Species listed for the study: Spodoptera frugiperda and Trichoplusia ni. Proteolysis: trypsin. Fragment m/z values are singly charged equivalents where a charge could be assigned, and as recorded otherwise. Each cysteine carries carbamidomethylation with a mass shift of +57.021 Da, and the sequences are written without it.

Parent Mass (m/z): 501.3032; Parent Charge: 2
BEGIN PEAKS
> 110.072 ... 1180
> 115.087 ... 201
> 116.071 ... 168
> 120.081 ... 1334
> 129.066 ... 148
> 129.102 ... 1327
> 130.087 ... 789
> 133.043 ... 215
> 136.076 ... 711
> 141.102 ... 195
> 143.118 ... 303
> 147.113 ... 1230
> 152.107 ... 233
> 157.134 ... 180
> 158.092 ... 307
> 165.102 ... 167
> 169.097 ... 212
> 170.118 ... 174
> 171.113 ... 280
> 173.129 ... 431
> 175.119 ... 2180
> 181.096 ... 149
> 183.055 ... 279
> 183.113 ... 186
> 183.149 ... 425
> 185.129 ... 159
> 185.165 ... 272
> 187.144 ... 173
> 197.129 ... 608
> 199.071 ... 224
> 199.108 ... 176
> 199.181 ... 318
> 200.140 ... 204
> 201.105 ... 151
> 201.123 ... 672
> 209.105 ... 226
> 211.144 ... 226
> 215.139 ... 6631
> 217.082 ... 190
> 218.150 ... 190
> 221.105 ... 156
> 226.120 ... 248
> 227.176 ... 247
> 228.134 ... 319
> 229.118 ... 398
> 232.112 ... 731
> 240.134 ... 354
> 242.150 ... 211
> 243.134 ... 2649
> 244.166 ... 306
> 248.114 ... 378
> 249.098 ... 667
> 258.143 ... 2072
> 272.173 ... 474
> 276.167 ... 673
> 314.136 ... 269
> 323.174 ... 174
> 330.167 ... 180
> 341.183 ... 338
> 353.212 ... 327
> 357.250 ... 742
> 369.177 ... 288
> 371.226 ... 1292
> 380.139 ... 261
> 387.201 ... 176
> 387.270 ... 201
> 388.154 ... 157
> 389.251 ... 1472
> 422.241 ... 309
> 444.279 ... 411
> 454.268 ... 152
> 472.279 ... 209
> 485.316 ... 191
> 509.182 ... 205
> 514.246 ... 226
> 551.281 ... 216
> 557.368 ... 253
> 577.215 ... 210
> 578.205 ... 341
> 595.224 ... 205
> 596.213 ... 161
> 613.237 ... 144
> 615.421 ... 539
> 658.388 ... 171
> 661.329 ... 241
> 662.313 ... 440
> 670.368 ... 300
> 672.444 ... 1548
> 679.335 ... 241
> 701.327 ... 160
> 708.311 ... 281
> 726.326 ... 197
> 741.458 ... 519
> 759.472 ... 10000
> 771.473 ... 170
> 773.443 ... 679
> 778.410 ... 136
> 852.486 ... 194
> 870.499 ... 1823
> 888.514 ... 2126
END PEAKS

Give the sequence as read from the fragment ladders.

With m/z 501.3032 and charge 2+, the precursor has a neutral mass of 1000.592 Da.

Reading from the C-terminal end, the y series starts at water plus a proton (19.018):
y1 175.119: +156.101 = R
y2 276.167: +101.048 = T
y3 389.251: +113.084 = L/I
y5 615.421: +226.170 = perhaps L/I + L/I
y6 672.444: +57.023 = G
y7 759.472: +87.028 = S
y8 888.514: +129.042 = E
Delta mass, final y ion to intact peptide (MH+): 113.09 = L/I

b series read N-terminus first; origin at a proton (1.007):
b2 243.134: +242.127 = a gap that fits E + L/I, or K + N (order open)
b3 330.167: +87.033 = S

The steps fix LESG<226.170>LTR, where a mass stands for residues that they leave open. L = Leu or Ile.

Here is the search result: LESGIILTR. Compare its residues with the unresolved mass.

226.170: II, 226.168 by calculation
Whole peptide: calculated 1000.592 Da, measured 1000.592.

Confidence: very high, 99%
Fragment ions:
759.472	y7
215.139	a2
243.134	b2
175.119	y1
888.514	y8
258.143	internal SGI
870.499	y8-H2O
672.444	y6
389.251	y3
276.167	y2
615.421	y5
741.458	y7-H2O
240.134	internal SGI-H2O
199.181	internal II-CO
158.092	y1-NH3
143.118	internal GI-CO
369.177	b4-H2O
171.113	internal GI
227.176	internal II
199.071	internal ES-H2O
217.082	internal ES
330.167	b3